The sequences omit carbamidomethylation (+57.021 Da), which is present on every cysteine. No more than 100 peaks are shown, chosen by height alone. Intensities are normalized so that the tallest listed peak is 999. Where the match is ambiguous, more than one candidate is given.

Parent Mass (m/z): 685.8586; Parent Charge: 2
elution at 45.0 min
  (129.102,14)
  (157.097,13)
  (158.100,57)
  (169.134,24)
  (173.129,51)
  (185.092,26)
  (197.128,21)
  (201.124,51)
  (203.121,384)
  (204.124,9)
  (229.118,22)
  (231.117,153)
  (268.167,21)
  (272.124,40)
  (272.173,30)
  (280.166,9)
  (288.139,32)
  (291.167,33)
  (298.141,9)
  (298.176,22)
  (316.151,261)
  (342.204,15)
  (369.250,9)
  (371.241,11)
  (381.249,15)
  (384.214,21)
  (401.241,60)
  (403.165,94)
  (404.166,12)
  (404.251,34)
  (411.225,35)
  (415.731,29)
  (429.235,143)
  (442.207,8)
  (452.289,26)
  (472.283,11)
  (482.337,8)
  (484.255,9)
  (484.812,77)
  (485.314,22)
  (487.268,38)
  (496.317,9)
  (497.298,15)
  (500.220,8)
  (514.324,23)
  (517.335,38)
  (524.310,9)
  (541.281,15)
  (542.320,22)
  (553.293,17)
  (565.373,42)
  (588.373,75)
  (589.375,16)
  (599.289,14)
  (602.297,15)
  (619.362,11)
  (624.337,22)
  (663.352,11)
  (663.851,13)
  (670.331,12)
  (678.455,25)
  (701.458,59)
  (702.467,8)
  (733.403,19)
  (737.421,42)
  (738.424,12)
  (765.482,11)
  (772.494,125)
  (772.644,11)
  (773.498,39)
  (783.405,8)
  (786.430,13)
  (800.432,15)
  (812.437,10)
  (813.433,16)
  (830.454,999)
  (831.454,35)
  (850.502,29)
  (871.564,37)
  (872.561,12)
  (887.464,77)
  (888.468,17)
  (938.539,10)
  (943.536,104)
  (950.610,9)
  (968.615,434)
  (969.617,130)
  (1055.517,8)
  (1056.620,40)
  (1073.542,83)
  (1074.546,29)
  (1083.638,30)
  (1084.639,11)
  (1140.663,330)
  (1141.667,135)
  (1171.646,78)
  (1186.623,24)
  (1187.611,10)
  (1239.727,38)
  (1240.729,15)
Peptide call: SPIWSVVDGPWK
Match confidence: 0.85
Competing matches: none
Modified residues: none
Elemental formula: C66H95N15O17
Theoretical neutral mass: 1369.7030 Da
Bonds covered: 6 of 11
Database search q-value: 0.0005
Measured neutral mass: 1369.703 Da
Specificity: one end was not made by the enzyme
Fragment annotation:
129.102,y1-18
157.097,a2
185.092,b2
280.166,b3-18
298.176,b3
484.255,b4
487.268,y4
602.297,y5
783.405,y7-17
800.432,y7
887.464,y8
888.468,y8 isotope
1073.542,y9
1074.546,y9 isotope
1186.623,y10

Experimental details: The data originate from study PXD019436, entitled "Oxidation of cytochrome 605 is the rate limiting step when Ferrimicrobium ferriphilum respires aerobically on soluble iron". The origin of the sample is Ferrimicrobium acidiphilum DSM 19497. Experimental condition: strain: DSM 19497; material: cells. Enzyme used for proteolysis: trypsin. Instrument = Orbitrap Fusion; fragmentation = HCD.